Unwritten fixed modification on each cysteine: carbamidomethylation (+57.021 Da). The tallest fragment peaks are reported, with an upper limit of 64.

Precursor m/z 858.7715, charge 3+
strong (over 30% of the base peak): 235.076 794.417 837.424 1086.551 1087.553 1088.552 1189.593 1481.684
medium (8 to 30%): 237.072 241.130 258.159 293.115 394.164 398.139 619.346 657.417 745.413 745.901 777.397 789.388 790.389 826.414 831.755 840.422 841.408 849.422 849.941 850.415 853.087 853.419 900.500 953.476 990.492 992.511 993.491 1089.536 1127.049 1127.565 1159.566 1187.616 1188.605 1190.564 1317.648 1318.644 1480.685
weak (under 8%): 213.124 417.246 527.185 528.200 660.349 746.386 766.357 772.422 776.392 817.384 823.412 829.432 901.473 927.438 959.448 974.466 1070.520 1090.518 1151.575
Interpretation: TRPEFYLNSYM[Oxidation]NK[Methyl]QDVVNAVR
Match confidence: 0.35
Runners-up: something else [0.65]
Annotated peaks: parent-NH3 3+ iso1 853.419, y8 900.500, b2-NH3 241.130, parent-NH3 3+ 853.087, y6 657.417, b2 258.159, y13 2+ 777.397, y7 772.422, b9-H2O 1090.518, b15 2+ 959.448, b6-H2O 776.392

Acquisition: Sample origin: Homo sapiens. Experimental condition: material: kidney biopsy, formalin-fixed paraffin-embedded; clinical group: focal segmental glomerulosclerosis (children). Proteolysis was carried out with trypsin. Which instrument and fragmentation? Q Exactive HF and HCD.